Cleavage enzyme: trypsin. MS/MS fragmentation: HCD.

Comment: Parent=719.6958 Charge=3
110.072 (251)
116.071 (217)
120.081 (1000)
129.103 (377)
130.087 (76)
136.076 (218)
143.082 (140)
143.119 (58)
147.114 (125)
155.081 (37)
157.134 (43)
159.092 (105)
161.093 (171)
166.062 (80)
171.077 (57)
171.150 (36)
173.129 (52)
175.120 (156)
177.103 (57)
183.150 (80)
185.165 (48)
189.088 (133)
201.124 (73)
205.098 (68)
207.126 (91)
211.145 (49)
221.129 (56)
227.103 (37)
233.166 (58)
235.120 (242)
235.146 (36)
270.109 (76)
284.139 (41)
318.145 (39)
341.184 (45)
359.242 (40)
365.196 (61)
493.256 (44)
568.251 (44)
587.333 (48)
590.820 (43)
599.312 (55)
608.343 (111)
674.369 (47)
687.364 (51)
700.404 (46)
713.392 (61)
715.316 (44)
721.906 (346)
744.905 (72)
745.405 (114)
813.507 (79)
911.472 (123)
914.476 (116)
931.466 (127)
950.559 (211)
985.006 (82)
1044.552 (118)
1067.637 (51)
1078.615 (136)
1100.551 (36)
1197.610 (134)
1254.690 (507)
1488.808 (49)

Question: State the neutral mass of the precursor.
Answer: 2156.066 Da, found by subtracting 1.00728 from the m/z and multiplying the difference by 3.

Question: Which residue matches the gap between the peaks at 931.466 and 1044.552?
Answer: The gap is 113.086, which matches leucine or isoleucine (L/I), residue mass 113.084.

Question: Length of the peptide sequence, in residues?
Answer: The peptide is 19 residues long.

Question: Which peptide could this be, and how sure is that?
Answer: STFGFEPHPIIGEAWEALR
How sure: firm

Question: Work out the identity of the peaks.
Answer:
m/z 120.081: immonium F
m/z 1254.690: y_11
m/z 110.072: immonium H
m/z 235.120: internal PH
m/z 161.093: a_2
m/z 175.120: y_1
m/z 189.088: b_2
m/z 931.466: y_8
m/z 911.472: y_16(2+)
m/z 1044.552: y_9
m/z 745.405: y_6
m/z 159.092: immonium W
m/z 207.126: internal PH-CO
m/z 985.006: y_17(2+)
m/z 183.150: internal PI-CO
m/z 744.905: y_13(2+)
m/z 205.098: internal FG
m/z 177.103: internal FG-CO
m/z 171.077: b_2-H2O
m/z 211.145: internal PI
m/z 1488.808: y_13
m/z 674.369: y_5
m/z 359.242: y_3
m/z 318.145: b_3-H2O
m/z 227.103: internal EP

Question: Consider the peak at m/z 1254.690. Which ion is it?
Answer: m/z 1254.690 corresponds to y_11, i.e. the last 11 residues (PIIGEAWEALR), charge 1+.